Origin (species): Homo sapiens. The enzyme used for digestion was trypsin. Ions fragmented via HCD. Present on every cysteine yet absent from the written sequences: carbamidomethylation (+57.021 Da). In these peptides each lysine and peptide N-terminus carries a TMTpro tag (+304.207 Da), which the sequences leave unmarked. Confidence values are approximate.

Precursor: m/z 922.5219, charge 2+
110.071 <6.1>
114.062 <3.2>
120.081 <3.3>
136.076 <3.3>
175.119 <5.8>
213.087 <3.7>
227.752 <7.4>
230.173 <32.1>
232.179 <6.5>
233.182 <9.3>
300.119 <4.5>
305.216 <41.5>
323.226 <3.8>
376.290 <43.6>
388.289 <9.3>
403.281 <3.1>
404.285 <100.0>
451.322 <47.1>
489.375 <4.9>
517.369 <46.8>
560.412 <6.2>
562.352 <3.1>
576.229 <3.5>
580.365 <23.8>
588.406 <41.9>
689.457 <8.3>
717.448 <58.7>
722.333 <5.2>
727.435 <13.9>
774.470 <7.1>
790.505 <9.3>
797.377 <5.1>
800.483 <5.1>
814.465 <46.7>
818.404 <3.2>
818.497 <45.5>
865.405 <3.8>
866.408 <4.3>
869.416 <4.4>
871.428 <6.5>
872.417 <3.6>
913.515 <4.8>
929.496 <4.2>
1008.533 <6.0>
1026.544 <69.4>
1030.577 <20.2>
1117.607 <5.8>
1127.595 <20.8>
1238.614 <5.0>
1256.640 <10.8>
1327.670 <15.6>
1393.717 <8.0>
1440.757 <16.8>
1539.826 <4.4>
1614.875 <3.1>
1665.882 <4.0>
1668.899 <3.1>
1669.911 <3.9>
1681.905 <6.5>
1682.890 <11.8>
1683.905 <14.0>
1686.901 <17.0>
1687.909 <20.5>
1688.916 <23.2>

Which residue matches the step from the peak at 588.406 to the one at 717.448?
Taking the difference yields 129.042, in agreement with glutamate (E), residue mass 129.043.

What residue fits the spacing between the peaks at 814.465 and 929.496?
Between the peaks lies a gap of 115.031, matching aspartate (D), for which the residue mass is 115.027.

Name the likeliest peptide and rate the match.
VLAETPDSFEK (0.99)

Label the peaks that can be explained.
Imm-F = 120.081 | internal PD = 213.087 | internal PDS = 300.119 | whole tag = 305.216 | a1 = 376.290 | b1 = 404.285 | y1 = 451.322 | a2 = 489.375 | b2 = 517.369 | a3 = 560.412 | y2-H2O = 562.352 | internal PDSFE = 576.229 | y2 = 580.365 | b3 = 588.406 | a4 = 689.457 | b4 = 717.448 | y3 = 727.435 | a5 = 790.505 | b5-H2O = 800.483 | y4 = 814.465 | b5 = 818.497 | parent-H2O 2+ = 913.515 | y5 = 929.496 | y6-H2O = 1008.533 | y6 = 1026.544 | b7 = 1030.577 | b8 = 1117.607 | y7 = 1127.595 | y8-H2O = 1238.614 | y8 = 1256.640 | y9 = 1327.670 | b10 = 1393.717 | y10 = 1440.757

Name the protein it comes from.
Nuclear pore complex protein Nup88 (NUP88, Q99567), residues 521 to 531.

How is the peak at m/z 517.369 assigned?
The peak at m/z 517.369 is the ion b2, which here means the first 2 residues (VL), charge 1+.

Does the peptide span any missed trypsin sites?
There are none.